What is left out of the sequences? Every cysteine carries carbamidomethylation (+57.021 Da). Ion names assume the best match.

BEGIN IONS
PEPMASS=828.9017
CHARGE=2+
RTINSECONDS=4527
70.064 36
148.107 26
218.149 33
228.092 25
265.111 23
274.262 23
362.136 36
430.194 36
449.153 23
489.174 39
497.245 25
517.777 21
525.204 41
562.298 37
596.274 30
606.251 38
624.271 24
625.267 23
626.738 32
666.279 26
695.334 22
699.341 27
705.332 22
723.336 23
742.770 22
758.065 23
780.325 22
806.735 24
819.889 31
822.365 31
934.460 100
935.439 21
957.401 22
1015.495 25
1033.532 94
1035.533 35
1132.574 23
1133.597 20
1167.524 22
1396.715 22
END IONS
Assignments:
mz,ion
562.298,y6
934.460,y10
1033.532,y11
1396.715,y14
362.136,b3
525.204,b4
624.271,b5
723.336,b6
606.251,b5-H2O
705.332,b6-H2O
596.274,a5
819.889,prec-H2O^2+
Likeliest peptide: EMTYVVGSEVLGGMGK - 0.90
Theoretical neutral mass: 1655.7899 Da
Explained intensity: 40%
From protein: NosL (nosL, I3RB11)
Location: 147-162
Order not fixed by the main ion series: E1-M2, G7-V10, L11-K16

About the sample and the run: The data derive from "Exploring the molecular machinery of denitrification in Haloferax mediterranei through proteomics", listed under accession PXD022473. Source organism: Haloferax mediterranei ATCC 33500. Sample details: strain: R-4 (ATCC 33500); material: membrane fraction (detergent micelles); genotype: wild type; treatment: anaerobic with 50 mM nitrate (denitrifying); time: 6 days anaerobic incubation; medium: 20% salt water with 0.5% yeast extract; extract: Triton X-100 solubilised membrane proteins; method: reversed-phase peptide LC, positive ESI QTOF, Auto MS/MS. Proteolysis: trypsin. The technique used to fragment the peptides was CID.